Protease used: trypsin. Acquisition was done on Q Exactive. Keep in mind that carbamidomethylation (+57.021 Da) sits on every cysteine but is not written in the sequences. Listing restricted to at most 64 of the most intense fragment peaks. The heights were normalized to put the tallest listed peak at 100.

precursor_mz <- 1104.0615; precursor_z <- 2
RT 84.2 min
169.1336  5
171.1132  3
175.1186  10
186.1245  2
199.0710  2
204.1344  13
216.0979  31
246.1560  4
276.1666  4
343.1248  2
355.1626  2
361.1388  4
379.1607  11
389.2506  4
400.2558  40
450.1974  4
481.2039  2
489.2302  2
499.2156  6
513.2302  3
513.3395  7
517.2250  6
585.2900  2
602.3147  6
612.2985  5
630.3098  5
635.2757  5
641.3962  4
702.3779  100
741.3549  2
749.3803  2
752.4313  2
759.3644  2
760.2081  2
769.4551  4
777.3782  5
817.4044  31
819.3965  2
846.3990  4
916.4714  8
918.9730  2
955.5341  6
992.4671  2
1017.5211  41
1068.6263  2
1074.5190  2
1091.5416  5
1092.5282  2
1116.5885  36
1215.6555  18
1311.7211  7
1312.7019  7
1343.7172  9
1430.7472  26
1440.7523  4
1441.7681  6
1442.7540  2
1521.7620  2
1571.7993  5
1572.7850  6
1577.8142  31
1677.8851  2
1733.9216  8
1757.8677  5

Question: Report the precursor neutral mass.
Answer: Evaluating 2 × (m/z − 1.00728) gives 2206.108 Da.

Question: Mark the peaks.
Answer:
  175.12 y1 +R
  276.17 y2 +T
  389.25 y3 +L
  702.38 y6 +PSE
  817.40 y7 +D
  916.47 y8 +V
  1017.52 y9 +T
  1116.59 y10 +V
  1215.66 y11 +V
  1343.72 y12 +Q
  1430.75 y13 +S
  1577.81 y14 +F
  1733.92 y16 +GV
  171.11 b2 +IG
  630.31 b7
  777.38 b8 +F
  992.47 b10 +SQ
  1091.54 b11 +V
  513.23 b6-H2O
  612.30 b7-H2O
  759.36 b8-H2O
  846.40 b9-H2O
  1074.52 b11-NH3
  602.31 a7
  749.38 a8

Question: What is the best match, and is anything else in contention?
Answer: IGSSEGVFSQVVTVDPSELTR, secure, 99%
Probably co-isolated: SQYANAMEGDALWQQLPVGK/2 at m/z 1103.53, with y2 204.13, b2 216.10, b3 379.16, y4 400.26, b4 450.20, y5 513.34, b6 635.28, y6 641.40, y7 769.46, y8 955.53, y9 1068.63, y13 1440.75